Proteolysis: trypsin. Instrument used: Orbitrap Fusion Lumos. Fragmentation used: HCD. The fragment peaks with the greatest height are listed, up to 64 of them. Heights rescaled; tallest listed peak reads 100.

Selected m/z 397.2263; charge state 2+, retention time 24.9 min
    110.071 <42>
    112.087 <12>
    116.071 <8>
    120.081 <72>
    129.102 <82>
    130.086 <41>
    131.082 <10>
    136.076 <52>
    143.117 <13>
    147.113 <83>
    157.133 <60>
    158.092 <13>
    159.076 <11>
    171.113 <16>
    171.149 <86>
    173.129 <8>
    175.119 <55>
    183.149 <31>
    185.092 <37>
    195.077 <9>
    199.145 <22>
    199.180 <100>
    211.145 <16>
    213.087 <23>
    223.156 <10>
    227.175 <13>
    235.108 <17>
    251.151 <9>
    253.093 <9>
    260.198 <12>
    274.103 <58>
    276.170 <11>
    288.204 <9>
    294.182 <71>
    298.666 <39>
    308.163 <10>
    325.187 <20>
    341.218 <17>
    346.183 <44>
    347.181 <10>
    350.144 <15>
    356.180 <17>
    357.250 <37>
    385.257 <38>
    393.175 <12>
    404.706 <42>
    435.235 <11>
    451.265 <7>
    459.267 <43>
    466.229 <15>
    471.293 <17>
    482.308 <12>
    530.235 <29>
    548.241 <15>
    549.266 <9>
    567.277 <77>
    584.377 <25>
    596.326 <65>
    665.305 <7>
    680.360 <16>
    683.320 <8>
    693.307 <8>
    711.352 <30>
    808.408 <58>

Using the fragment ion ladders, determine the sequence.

A precursor at m/z 397.2263 with charge 2+ means a neutral mass of 792.438 Da.

We read the y series from the C-terminus, starting from water plus a proton (19.018):
y1 147.113: +128.095 = K
y2 294.182: +147.069 = F
y4 466.229: +172.047 = maybe D + G; order not shown
y5 567.277: +101.048 = T
y6 680.360: +113.083 = L/I
Last y -> MH+ (whole peptide): 113.09 = L/I

The steps fix LLT[172.047 Da]FK, where a mass stands for residues that they leave open. Mass does not tell L from I, so L stands for either.

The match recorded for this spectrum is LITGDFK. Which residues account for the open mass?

172.047: GD, 172.048 by calculation
Its calculated mass is 792.438 Da, and the precursor gives 792.438.

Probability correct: 99%
Ions assigned: y1 147.11 | y2 294.18 | y4 466.23 | y5 567.28 | y6 680.36 | b2 227.18 | y1-H2O 129.10 | y1-NH3 130.09 | y2-H2O 276.17 | y5-H2O 549.27 | a2 199.18 | int TGD 274.10 | immonium F 120.08